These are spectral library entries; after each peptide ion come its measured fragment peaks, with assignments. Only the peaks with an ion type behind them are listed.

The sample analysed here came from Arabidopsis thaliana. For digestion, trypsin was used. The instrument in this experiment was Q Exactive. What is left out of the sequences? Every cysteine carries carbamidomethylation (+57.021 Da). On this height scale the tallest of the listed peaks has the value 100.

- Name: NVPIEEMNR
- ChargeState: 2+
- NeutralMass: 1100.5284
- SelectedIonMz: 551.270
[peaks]
84.045=7 (immonium E-H2O)
86.097=54 (immonium L/I)
102.055=5 (immonium E)
104.053=3 (immonium M)
112.087=4 (immonium R-NH3)
158.093=3 (y1-NH3)
175.119=27 (y1)
183.149=67 (internal PI-CO)
186.123=100 (a2)
211.144=15 (internal PI)
214.119=9 (b2)
340.187=3 (internal PIE)
420.200=12 (y3)
444.717=6 (y7 2+)
469.228=5 (internal PIEE)
549.243=19 (y4)
660.281=4 (y5-H2O)
678.285=61 (y5)
791.365=32 (y6)
871.384=3 (y7-NH3)
888.418=74 (y7)
P(correct): 99%

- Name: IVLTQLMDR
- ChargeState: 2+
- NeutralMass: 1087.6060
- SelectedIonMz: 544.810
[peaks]
84.045=3 (immonium Q-NH3)
86.097=100 (immonium L/I)
101.072=5 (immonium Q)
158.092=1 (y1-NH3)
175.119=26 (y1)
185.165=56 (a2)
187.144=2 (internal LT-CO)
197.129=3 (internal LT-H2O)
213.160=26 (b2)
215.139=2 (internal LT)
230.114=5 (internal TQ)
273.120=2 (y2-NH3)
290.147=3 (y2)
325.187=3 (internal LTQ-H2O)
343.196=5 (internal LTQ)
404.160=1 (y3-NH3)
421.185=4 (y3)
534.269=9 (y4)
645.306=3 (y5-NH3)
662.328=8 (y5)
763.376=21 (y6)
858.451=2 (y7-H2O)
859.436=1 (y7-NH3)
876.458=36 (y7)
975.530=5 (y8)
P(correct): 99%